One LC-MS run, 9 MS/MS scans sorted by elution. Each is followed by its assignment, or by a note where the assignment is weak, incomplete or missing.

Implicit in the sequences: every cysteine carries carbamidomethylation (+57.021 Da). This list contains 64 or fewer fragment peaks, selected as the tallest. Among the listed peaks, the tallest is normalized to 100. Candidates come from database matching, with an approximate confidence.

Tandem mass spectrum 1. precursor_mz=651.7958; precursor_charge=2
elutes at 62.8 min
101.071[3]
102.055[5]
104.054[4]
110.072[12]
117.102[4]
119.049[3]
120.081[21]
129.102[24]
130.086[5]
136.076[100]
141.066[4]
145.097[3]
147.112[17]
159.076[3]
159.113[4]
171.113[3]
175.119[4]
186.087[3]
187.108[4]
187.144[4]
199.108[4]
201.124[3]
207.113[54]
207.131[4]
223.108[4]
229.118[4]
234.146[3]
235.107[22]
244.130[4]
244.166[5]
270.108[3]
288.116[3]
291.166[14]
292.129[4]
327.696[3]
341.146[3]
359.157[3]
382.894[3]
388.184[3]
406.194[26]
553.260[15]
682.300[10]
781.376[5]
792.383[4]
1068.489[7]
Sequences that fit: {"YAGTEVDFDGTK": "90%"}
Error: -0.4 ppm; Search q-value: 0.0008; Protein's organism: Glycine max; Neutral mass: 1301.577 Da
Ion assignments: 136.08 imm(Y) | 207.11 a2 | 129.10 y1-H2O | 235.11 b2 | 120.08 imm(F) | 147.11 y1 | 682.30 y6 | 1068.49 y10 | 781.38 y7 | 130.09 y1-NH3 | 102.06 imm(E) | 292.13 b3 | 229.12 int. EV | 141.07 int. GT-H2O | 159.08 int. GT | 201.12 int. EV-CO | 270.11 int. GTE-H2O | 288.12 int. GTE | 359.16 int. AGTE

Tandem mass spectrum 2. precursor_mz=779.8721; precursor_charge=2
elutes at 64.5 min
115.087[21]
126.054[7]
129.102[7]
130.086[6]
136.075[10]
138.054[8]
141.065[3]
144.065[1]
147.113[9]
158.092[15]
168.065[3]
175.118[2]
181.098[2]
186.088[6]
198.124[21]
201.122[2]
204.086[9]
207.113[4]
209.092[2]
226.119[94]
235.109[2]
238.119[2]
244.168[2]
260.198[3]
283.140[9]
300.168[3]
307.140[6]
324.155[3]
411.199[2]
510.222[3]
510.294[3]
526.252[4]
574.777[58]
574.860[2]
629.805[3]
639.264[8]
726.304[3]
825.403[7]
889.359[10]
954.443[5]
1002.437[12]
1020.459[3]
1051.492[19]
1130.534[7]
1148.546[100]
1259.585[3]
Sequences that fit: {"NAPQPPEGEESYIK": "99%"}
Error: -0.9 ppm; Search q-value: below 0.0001; Protein's organism: Glycine max; Neutral mass: 1557.730 Da
Ion assignments: 1148.55 y10 | 226.12 int. PQ | 574.78 y10²⁺ | 198.12 int. PQ-CO | 1051.49 y9 | 158.09 a2 | 136.08 imm(Y) | 147.11 y1 | 283.14 b3 | 639.26 int. PPEGEE | 1130.53 y10-H2O | 129.10 y1-H2O | 825.40 y7 | 130.09 y1-NH3 | 186.09 b2 | 954.44 y8 | 526.25 y9²⁺ | 1259.59 y11-NH3 | 510.22 int. PPEGE | 510.29 y4 | 324.16 int. PPE | 260.20 y2 | 629.81 y11-H2O²⁺ | 411.20 b4

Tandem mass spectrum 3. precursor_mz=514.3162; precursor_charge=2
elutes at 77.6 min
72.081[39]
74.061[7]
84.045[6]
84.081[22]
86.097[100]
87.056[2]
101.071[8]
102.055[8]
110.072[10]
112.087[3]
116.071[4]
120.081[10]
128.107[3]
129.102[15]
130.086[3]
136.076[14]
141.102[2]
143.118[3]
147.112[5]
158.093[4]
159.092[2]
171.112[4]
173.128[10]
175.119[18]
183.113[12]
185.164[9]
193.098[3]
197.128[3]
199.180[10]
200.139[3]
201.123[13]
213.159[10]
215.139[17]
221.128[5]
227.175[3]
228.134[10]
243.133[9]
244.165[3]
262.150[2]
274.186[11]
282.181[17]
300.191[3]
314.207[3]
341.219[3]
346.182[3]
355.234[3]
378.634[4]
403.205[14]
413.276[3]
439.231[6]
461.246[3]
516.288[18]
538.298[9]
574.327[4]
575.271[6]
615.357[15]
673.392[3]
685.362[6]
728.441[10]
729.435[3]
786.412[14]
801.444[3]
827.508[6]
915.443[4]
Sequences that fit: {"VTVLVIGGGGR": "99%"}
Error: -0.7 ppm; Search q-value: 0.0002; Neutral mass: 1026.618 Da
Ion assignments: 86.10 imm(L/I) | 72.08 imm(V) | 175.12 y1 | 516.29 y6 | 282.18 b3-H2O | 615.36 y7 | 403.21 y5 | 201.12 b2 | 183.11 b2-H2O | 228.13 int. IGG | 213.16 int. VL | 173.13 a2 | 728.44 y8 | 185.16 int. VL-CO | 74.06 imm(T) | 827.51 y9 | 158.09 y1-NH3 | 171.11 int. IG | 300.19 b3 | 413.28 b4 | 346.18 y4 | 143.12 int. IG-CO | 314.21 int. TVL | 112.09 imm(R-NH3)

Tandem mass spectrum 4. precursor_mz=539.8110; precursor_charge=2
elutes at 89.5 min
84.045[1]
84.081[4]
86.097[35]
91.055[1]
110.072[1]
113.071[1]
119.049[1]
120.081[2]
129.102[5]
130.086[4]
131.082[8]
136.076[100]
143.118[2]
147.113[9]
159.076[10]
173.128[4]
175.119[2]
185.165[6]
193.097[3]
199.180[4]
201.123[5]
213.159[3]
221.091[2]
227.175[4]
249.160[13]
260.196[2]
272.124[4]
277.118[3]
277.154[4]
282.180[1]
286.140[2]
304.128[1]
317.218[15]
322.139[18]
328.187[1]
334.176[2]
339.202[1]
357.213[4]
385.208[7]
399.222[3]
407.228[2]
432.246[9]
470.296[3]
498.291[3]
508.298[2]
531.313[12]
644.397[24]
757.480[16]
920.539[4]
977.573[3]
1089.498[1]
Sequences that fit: {"TGYIIVDGIK": "99%"}
Error: +0.4 ppm; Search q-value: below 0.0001; Protein's organism: Glycine max; Neutral mass: 1077.607 Da
Ion assignments: 136.08 imm(Y) | 86.10 imm(L/I) | 644.40 y6 | 322.14 b3 | 757.48 y7 | 317.22 y3 | 249.16 int. YI-CO | 531.31 y5 | 159.08 b2 | 432.25 y4 | 147.11 y1 | 131.08 a2 | 385.21 int. IVDG | 185.17 int. IV-CO | 129.10 y1-H2O | 227.18 int. II | 130.09 y1-NH3 | 277.15 int. YI | 84.08 imm(K-NH3) | 199.18 int. II-CO | 272.12 int. VDG | 920.54 y8 | 213.16 int. IV | 977.57 y9 | 193.10 int. GY-CO | 334.18 int. GYI | 221.09 int. GY | 286.14 int. DGI | 260.20 y2 | 304.13 b3-H2O | 328.19 int. IVD

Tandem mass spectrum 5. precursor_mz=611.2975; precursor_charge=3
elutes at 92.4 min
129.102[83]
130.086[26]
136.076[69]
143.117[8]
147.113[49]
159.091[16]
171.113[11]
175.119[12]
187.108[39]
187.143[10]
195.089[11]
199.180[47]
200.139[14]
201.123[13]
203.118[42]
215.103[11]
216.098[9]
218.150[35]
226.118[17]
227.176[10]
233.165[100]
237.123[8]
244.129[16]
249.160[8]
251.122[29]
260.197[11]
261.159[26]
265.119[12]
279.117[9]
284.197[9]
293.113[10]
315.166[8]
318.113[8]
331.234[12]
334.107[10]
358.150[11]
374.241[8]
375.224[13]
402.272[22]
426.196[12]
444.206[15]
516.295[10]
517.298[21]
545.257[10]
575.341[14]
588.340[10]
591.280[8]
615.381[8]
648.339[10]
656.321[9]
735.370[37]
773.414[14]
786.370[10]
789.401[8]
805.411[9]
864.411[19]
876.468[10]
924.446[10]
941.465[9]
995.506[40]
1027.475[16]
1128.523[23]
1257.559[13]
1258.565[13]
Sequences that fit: {"LFADKETYESMDALAK": "99%"}
Error: -0.2 ppm; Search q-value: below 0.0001; Protein's organism: Glycine max; Neutral mass: 1830.871 Da
Ion assignments: 233.17 a2 | 129.10 y1-H2O | 136.08 imm(Y) | 147.11 y1 | 735.37 y7 | 218.15 y2 | 130.09 y1-NH3 | 261.16 b2 | 1128.52 y10 | 402.27 y4 | 517.30 y5 | 864.41 y8 | 1027.48 y9 | 244.13 int. DK | 444.21 int. ADKE | 200.14 y2-H2O | 1258.57 y11 13C | 1257.56 y11 | 201.12 y2-NH3 | 265.12 int. TY | 331.23 y3 | 334.11 int. SMD | 648.34 y6 | 786.37 y14²⁺ | 293.11 int. YE | 805.41 b7 | 315.17 int. ADK | 318.11 int. MDA | 237.12 int. TY-CO
Likely co-fragmented peptide: LIGEAYSIIDK (2+), giving 227.18 b2 | 284.20 b3 | 375.22 y3 | 575.34 y5 | 995.51 y9

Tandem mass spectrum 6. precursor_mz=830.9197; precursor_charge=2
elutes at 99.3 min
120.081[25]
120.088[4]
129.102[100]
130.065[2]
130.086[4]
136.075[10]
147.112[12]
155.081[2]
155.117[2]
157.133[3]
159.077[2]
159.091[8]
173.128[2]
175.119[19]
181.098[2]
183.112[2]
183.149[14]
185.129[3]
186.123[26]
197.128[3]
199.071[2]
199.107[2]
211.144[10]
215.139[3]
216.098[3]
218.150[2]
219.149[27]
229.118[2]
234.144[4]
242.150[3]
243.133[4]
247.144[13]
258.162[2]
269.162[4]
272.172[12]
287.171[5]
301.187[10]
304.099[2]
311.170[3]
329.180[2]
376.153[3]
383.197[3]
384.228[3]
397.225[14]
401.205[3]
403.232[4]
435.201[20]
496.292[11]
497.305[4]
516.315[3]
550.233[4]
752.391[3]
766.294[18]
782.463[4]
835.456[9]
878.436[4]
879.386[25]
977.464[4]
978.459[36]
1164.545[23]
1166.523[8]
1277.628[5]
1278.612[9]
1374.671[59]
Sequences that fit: {"TGKPLWVISEDMER": "99%"}
Error: -2.5 ppm; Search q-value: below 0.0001; Neutral mass: 1659.825 Da
Ion assignments: 1374.67 y11 | 978.46 y8 | 879.39 y7 | 1164.55 y9 | 435.20 y3 | 175.12 y1 | 766.29 y6 | 397.23 int. PLW | 496.29 int. PLWV | 159.09 imm(W) | 287.17 b3 | 1277.63 y10 | 497.31 b5 | 269.16 b3-H2O | 550.23 y4 | 782.46 b7 | 384.23 b4 | 159.08 b2

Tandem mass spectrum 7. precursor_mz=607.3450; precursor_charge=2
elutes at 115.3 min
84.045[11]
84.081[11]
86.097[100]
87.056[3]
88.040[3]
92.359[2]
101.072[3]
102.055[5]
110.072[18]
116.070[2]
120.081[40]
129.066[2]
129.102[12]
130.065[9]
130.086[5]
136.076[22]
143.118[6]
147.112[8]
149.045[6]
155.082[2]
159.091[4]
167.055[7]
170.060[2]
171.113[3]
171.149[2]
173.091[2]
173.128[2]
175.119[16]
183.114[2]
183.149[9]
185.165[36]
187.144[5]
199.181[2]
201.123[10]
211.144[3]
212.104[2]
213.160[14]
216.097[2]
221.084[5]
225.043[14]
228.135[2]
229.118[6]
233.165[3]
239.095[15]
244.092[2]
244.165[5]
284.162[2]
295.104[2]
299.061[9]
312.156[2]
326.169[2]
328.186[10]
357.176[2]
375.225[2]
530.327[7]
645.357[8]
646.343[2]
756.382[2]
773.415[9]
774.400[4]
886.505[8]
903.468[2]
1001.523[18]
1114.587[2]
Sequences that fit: {"VLDLQDLLER": "99%"}
Error: +3.3 ppm; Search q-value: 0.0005; Protein's organism: Glycine max; Neutral mass: 1212.675 Da
Ion assignments: 86.10 imm(L/I) | 185.17 a2 | 1001.52 y8 | 175.12 y1 | 213.16 b2 | 84.05 imm(E-H2O) | 201.12 int. LD-CO | 328.19 b3 | 773.42 y6 | 645.36 y5 | 886.51 y7 | 530.33 y4 | 229.12 int. LD | 102.06 imm(E) | 88.04 imm(D) | 101.07 imm(Q) | 756.38 y6-NH3 | 357.18 int. DLQ | 244.09 int. QD | 216.10 int. QD-CO

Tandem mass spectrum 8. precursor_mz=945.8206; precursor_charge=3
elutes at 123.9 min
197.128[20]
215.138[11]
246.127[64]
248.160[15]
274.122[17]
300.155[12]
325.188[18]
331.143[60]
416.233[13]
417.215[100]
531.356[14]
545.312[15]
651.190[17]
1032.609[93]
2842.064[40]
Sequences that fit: {"CLGLGDNKPTYMEPVQPGSLFGLITK": "60%"}
Neutral mass: 2834.440 Da
Ion assignments: 1032.61 y10 | 246.13 a2 | 331.14 b3 | 197.13 int. PV | 325.19 int. PVQ | 274.12 b2 | 248.16 y2 | 215.14 int. IT

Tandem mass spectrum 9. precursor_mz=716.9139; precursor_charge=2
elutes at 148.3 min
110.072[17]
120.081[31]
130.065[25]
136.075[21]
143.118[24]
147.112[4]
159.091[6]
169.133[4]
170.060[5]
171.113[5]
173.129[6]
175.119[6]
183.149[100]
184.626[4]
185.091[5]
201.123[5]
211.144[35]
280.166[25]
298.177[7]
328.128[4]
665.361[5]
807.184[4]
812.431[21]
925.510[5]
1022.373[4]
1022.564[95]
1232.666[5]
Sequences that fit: {"LSPIPLFTELFR": "99%"}
Error: +0.5 ppm; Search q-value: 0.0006; Protein's organism: Glycine max; Neutral mass: 1431.813 Da
Ion assignments: 183.15 int. PI-CO | 1022.56 y8 | 211.14 int. PI | 120.08 imm(F) | 280.17 b3-H2O | 812.43 y6 | 298.18 b3 | 173.13 a2 | 175.12 y1 | 201.12 b2 | 925.51 y7 | 665.36 y5 | 185.09 int. SP

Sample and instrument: Taxon: Glycine max. Soybean seeds were inoculated with the rhizobacteria Rhizobium sp. SL42, Hydrogenophaga sp. SL48, or both, with or without Bradyrhizobium japonicum, and grown under optimal or 150 mM NaCl conditions. Leaf proteomes were compared between inoculated and control plants to study growth promotion and salt stress responses. Sample conditions: material: leaf; setting: growth chamber, vermiculite; time: 28 days after planting. The peptides come from proteins digested with trypsin. Spectra from Q Exactive HF.